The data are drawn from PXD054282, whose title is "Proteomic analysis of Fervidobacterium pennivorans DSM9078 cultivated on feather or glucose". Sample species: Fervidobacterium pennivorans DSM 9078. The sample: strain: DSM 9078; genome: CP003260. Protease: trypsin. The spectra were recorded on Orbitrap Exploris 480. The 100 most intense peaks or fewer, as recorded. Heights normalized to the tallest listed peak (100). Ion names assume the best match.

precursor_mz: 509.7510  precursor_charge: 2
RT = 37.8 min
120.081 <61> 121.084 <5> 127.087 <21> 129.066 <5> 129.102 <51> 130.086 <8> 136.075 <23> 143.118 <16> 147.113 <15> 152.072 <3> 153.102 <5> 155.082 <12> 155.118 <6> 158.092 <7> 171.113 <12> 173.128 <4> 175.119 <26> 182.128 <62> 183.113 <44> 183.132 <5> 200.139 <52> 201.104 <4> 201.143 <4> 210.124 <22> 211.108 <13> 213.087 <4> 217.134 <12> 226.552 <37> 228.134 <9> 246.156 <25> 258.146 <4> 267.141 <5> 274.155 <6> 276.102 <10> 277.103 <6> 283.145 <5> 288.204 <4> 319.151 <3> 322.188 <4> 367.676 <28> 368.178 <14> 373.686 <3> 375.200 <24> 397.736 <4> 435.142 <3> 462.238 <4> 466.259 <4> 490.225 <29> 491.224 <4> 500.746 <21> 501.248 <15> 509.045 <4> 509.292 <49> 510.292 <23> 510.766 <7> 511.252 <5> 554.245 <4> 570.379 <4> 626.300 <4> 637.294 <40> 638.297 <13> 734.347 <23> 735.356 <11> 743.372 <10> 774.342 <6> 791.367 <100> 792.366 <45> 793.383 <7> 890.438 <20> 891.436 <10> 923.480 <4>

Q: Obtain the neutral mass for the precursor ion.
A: That works out to 1017.487 Da: (m/z − 1.00728) × 2.

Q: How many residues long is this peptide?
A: 9 amino acid residues.

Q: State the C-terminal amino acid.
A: Arginine, written R.

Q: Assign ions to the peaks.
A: y1 at 175.119, y2 at 246.156, y3 at 375.200, y4 at 490.225, y5 at 637.294, y5^2+ at 319.151, y6 at 734.347, y6^2+ at 367.676, y7 at 791.367, y8 at 890.438, b2 at 228.134, y1-NH3 at 158.092, y7-NH3 at 774.342, b2-H2O at 210.124, b2-NH3 at 211.108, a2 at 200.139, p-H2O^2+ at 500.746, int GP-CO at 127.087, int GP at 155.082, immonium F at 120.081, immonium F iso1 at 121.084, a2 iso1 at 201.143, y6^2+ iso1 at 368.178, y4 iso1 at 491.224, p-H2O^2+ iso1 at 501.248, y5 iso1 at 638.297, y6 iso1 at 735.356, y7 iso1 at 792.366, y8 iso1 at 891.436

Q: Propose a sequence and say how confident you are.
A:
1. QVGPFDEAR, confident

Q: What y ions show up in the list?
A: y1, y2, y3, y4, y5, y6, y7 and y8.